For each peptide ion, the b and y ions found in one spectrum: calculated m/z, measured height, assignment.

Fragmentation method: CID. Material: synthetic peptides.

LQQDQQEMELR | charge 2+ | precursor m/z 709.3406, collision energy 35
ion at 1176.531, 100 "y9"
ion at 1048.473, 52 "y8"
ion at 677.329, 35 "y5"
ion at 588.769, 34 "y9^2"
ion at 548.286, 33 "y4"
ion at 417.246, 30 "y3"
ion at 933.446, 28 "y7"
ion at 805.387, 27 "y6"
ion at 288.203, 27 "y2"
ion at 242.150, 24 "b2"
ion at 652.799, 17 "y10^2"
ion at 1130.478, 15 "b9"
ion at 485.235, 14 "b4"
ion at 1001.436, 12 "b8"
ion at 870.395, 12 "b7"
ion at 613.294, 12 "b5"
ion at 1243.562, 11 "b10"
ion at 741.353, 10 "b6"
ion at 370.208, 9 "b3"
ion at 467.227, 3 "y7^2"
ion at 339.168, 1 "y5^2"
ion at 524.740, 1 "y8^2"
ion at 403.197, 1 "y6^2"
ion at 1304.590, 1 "y10"

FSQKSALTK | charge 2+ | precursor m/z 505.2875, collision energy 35
ion at 431.753, 100 "y8^2"
ion at 432.235, 100 "b8^2"
ion at 432.282, 100 "y4"
ion at 647.409, 58 "y6"
ion at 519.314, 54 "y5"
ion at 775.467, 28 "y7"
ion at 863.462, 26 "b8"
ion at 762.414, 24 "b7"
ion at 248.160, 19 "y2"
ion at 388.237, 17 "y7^2"
ion at 862.499, 10 "y8"
ion at 361.245, 10 "y3"
ion at 235.108, 10 "b2"
ion at 649.330, 8 "b6"
ion at 491.261, 5 "b4"
ion at 578.293, 4 "b5"
ion at 147.113, 4 "y1"
ion at 363.166, 4 "b3"
ion at 324.208, 1 "y6^2"
ion at 325.169, 1 "b6^2"
ion at 260.160, 1 "y5^2"
ion at 246.134, 1 "b4^2"

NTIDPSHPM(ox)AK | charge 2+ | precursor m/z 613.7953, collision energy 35
ion at 783.382, 100 "y7"
ion at 898.409, 57 "y8"
ion at 506.250, 38 "y9^2"
ion at 462.238, 36 "y4"
ion at 765.353, 24 "b7"
ion at 444.209, 24 "b4"
ion at 392.195, 20 "y7^2"
ion at 1011.493, 19 "y9"
ion at 216.098, 15 "b2"
ion at 556.774, 11 "y10^2"
ion at 329.182, 10 "b3"
ion at 449.708, 7 "y8^2"
ion at 599.297, 4 "y5"
ion at 686.329, 4 "y6"
ion at 1080.478, 3 "b10"
ion at 383.180, 1 "b7^2"
ion at 1009.441, 1 "b9"
ion at 540.743, 1 "b10^2"
ion at 365.185, 1 "y3"
ion at 628.294, 1 "b6"
ion at 541.262, 1 "b5"
ion at 218.150, 1 "y2"
ion at 862.405, 1 "b8"
ion at 300.152, 1 "y5^2"
ion at 343.668, 1 "y6^2"
ion at 505.224, 1 "b9^2"
ion at 431.706, 1 "b8^2"
ion at 1112.541, 1 "y10"

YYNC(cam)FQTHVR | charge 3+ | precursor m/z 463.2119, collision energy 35
ion at 531.251, 100 "y8^2"
ion at 612.783, 27 "y9^2"
ion at 327.134, 10 "b2"
ion at 474.229, 4 "y7^2"
ion at 394.214, 3 "y6^2"
ion at 512.294, 2 "y4"
ion at 787.421, 2 "y6"
ion at 411.246, 2 "y3"
ion at 640.353, 2 "y5"
ion at 441.177, 1 "b3"
ion at 601.208, 1 "b4"
ion at 274.187, 1 "y2"
ion at 175.119, 1 "y1"
ion at 256.651, 1 "y4^2"
ion at 607.258, 1 "b9^2"
ion at 876.334, 1 "b6"
ion at 557.724, 1 "b8^2"
ion at 320.680, 1 "y5^2"
ion at 748.276, 1 "b5"
ion at 206.127, 1 "y3^2"
ion at 947.452, 1 "y7"
ion at 1061.495, 1 "y8"

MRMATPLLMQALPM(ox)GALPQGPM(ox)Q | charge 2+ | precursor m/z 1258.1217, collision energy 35
ion at 1357.715, 100 "b12"
ion at 1158.528, 76 "y11"
ion at 1842.946, 60 "b17"
ion at 673.297, 51 "y6"
ion at 1244.631, 10 "b11"
ion at 1045.536, 10 "b9"
ion at 1729.862, 10 "b16"
ion at 1173.594, 10 "b10"
ion at 914.440, 9 "y9"
ion at 914.495, 9 "b8"
ion at 1601.748, 8 "y15"
ion at 1601.803, 8 "b14"
ion at 786.381, 7 "y7"
ion at 1185.087, 6 "b22^2"
ion at 1924.969, 5 "y18"
ion at 801.405, 4 "b14^2"
ion at 801.411, 4 "b7"
ion at 448.186, 4 "y4"
ion at 591.274, 4 "b5"
ion at 1342.649, 4 "y13"
ion at 1271.612, 4 "y12"
ion at 1470.708, 3 "y14"
ion at 1714.833, 2 "y16"
ion at 391.165, 2 "y3"
ion at 490.226, 2 "b4"
ion at 1658.825, 1 "b15"
ion at 1063.043, 1 "b20^2"
ion at 1111.569, 1 "b21^2"
ion at 1454.768, 1 "b13"
ion at 576.245, 1 "y5"
ion at 1061.475, 1 "y10"
ion at 1939.999, 1 "b18"
ion at 857.419, 1 "y8"
ion at 1192.601, 1 "y22^2"
ion at 1034.532, 1 "b19^2"
ion at 1827.917, 1 "y17"
ion at 688.327, 1 "b6"
ion at 419.189, 1 "b3"
ion at 970.503, 1 "b18^2"
ion at 921.977, 1 "b17^2"
ion at 679.361, 1 "b12^2"

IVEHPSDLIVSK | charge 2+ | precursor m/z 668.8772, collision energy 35
ion at 858.493, 100 "y8"
ion at 498.280, 29 "y9^2"
ion at 562.801, 23 "y10^2"
ion at 479.261, 22 "b4"
ion at 1103.609, 17 "b10"
ion at 995.552, 14 "y9"
ion at 612.335, 14 "y11^2"
ion at 1004.541, 14 "b9"
ion at 559.381, 12 "y5"
ion at 1124.595, 12 "y10"
ion at 778.373, 10 "b7"
ion at 333.213, 6 "y3"
ion at 891.457, 6 "b8"
ion at 234.145, 6 "y2"
ion at 761.440, 6 "y7"
ion at 1190.642, 4 "b11"
ion at 429.750, 2 "y8^2"
ion at 446.232, 2 "b8^2"
ion at 446.297, 2 "y4"
ion at 213.160, 2 "b2"
ion at 342.202, 2 "b3"
ion at 576.314, 1 "b5"
ion at 502.774, 1 "b9^2"
ion at 674.408, 1 "y6"
ion at 595.824, 1 "b11^2"
ion at 552.308, 1 "b10^2"
ion at 332.177, 1 "b6^2"
ion at 1223.663, 1 "y11"
ion at 663.346, 1 "b6"
ion at 381.224, 1 "y7^2"